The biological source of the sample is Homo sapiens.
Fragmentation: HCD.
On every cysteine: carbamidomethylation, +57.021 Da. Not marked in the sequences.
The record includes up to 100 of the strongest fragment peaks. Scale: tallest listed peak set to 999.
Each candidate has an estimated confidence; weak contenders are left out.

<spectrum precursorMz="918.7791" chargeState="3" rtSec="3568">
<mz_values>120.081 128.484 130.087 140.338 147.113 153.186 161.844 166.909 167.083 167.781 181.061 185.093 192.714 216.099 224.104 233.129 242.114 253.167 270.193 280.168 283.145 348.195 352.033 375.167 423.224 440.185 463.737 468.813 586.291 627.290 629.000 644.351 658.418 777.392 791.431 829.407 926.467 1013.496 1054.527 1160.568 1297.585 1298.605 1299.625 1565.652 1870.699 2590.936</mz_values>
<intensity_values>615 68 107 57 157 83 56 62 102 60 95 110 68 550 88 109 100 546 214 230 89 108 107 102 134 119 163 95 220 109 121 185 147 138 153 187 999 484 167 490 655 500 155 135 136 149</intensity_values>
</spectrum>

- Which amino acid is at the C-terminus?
  K, that is, lysine.

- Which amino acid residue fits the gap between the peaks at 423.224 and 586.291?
  The separation is 163.067, consistent with tyrosine (Y) at residue mass 163.063.

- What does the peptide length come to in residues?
  Number of residues: 23.

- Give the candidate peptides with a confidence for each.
  #1 LRPYNFFDEDPSIFSPGSVYFEK, probability 99%

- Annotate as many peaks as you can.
  120.08 immonium F | 130.09 y1-NH3 | 147.11 y1 | 167.08 int PS-H2O | 185.09 int PS | 224.10 int SPG-H2O | 242.11 int SPG | 253.17 b2-NH3 | 270.19 b2 | 348.20 int SIF | 375.17 int PYN | 423.22 y3 | 440.19 int YFE | 463.74 y8^2 | 586.29 y4 | 644.35 b5 | 791.43 b6 | 829.41 y7 | 926.47 y8 | 1013.50 y9 | 1160.57 y10 | 1297.59 b10